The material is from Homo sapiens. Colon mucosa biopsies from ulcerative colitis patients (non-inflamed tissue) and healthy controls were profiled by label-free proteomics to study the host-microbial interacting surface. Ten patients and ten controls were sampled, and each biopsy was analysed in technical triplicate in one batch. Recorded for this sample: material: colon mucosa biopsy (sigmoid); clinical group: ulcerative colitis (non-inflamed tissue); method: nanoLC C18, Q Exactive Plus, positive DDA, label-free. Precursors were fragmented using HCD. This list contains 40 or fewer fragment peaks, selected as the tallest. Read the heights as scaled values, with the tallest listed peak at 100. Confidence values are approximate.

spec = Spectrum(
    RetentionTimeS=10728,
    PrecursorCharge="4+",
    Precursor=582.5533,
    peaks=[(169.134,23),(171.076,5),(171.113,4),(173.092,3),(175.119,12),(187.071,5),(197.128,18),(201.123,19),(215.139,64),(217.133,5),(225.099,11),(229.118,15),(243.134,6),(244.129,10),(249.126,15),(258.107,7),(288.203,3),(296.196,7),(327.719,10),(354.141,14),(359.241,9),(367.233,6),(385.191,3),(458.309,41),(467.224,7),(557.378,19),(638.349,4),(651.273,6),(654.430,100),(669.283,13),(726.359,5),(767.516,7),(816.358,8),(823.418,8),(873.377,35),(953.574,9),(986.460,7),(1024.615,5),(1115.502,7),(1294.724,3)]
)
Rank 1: SHELSDFGLESTAGEIPVVAIR
Conf.: 99%
Also possible: none found
Modified residues: none; Formula: C102H163N27O35; Precursor mass error: +1.5 ppm; Explained intensity: 87%; Bonds covered: 17 of 21; Organism: Homo sapiens; Precursor neutral mass: 2326.184 Da; Order taken from the database: S1-H2, S5-D6, S11-T12, G14-E15
Ion assignments:
175.119	y1 +R
288.203	y2 +I
359.241	y3 +A
458.309	y4 +V
557.378	y5 +V
654.430	y6 +P
327.719	y6++
767.516	y7 +I
953.574	y9 +GE
1024.615	y10 +A
225.099	b2 +SH
354.141	b3 +E
467.224	b4 +L
669.283	b6 +SD
816.358	b7 +F
873.377	b8 +G
986.460	b9 +L
1115.502	b10 +E
651.273	b6-H2O
169.134	internal PV-CO
171.113	internal GL
173.092	internal TA
187.071	internal GE
197.128	internal PV
201.123	internal LS
215.139	internal EL-CO
243.134	internal EL
258.107	internal AGE
296.196	internal PVV
367.233	internal PVVA